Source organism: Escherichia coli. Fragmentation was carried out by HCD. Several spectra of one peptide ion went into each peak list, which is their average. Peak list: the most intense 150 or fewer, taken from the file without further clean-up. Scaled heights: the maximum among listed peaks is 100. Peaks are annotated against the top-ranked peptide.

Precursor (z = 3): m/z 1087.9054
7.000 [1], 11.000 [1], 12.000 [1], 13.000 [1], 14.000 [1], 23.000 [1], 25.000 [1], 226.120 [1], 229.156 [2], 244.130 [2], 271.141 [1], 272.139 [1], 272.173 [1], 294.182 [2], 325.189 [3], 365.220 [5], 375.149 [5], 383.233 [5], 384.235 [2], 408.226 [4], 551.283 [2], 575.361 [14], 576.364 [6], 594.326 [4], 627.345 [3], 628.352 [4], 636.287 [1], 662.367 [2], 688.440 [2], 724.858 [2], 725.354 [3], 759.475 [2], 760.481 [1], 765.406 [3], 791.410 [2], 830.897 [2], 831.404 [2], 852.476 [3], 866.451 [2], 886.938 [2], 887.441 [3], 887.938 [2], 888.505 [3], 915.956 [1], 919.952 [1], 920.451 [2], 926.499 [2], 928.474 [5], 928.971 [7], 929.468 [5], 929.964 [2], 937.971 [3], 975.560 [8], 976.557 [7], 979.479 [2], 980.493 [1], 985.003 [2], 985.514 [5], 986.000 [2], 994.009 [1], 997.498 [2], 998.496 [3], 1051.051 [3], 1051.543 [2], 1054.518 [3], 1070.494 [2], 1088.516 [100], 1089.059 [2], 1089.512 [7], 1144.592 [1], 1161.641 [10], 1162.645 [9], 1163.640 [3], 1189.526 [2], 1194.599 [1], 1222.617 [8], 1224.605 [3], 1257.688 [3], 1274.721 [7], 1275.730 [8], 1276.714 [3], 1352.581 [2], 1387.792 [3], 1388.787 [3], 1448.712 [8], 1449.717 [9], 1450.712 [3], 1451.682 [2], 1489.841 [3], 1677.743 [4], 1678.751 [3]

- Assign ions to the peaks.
  294.182  y2 +FK
365.220  y3 +A
575.361  y5 +PI
688.440  y6 +L
759.475  y7 +A
975.560  y9 +SE
1161.641  y10 +W
1274.721  y11 +L
1387.792  y12 +I
628.352  b5
765.406  b6 +H
866.451  b7 +T
997.498  b8 +M
1054.518  b9 +G
1222.617  b11 +PA
1448.712  b13 +PE
724.858  b13 2+
830.897  b15 2+ +PN(deam)
887.441  b16 2+ +L
937.971  b17 2+ +T
1051.051  b19 2+ +IL
1144.592  y10-NH3
1257.688  y11-NH3
979.479  b8-H2O
928.971  b17-H2O 2+
985.514  b18-H2O 2+
986.000  b18-NH3 2+
226.120  int GPA
576.364  y5 iso1
760.481  y7 iso1
831.404  b15 2+ iso1
887.938  b16 2+ iso1
929.468  b17-H2O 2+ iso1
929.964  b17-H2O 2+ iso2
976.557  y9 iso1
980.493  b8-H2O iso1
998.496  b8 iso1
1051.543  b19 2+ iso1
1162.645  y10 iso1
1163.640  y10 iso2
1275.730  y11 iso1
1276.714  y11 iso2
1388.787  y12 iso1
1449.717  b13 iso1
1450.712  b13 iso2

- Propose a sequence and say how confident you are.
  YLHTLHTMGPAPEPN(deam)LTILWSEALPIAFK (prob. 99%)

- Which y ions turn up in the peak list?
  y2, y3, y5, y6, y7, y9, y10, y11 and y12.

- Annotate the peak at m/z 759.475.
  You are looking at y7 at m/z 759.475, which corresponds to the last 7 residues (ALPIAFK), charge 1+.

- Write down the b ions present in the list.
  b5, b6, b7, b8, b9, b11, b13, b15, b16, b17 and b19.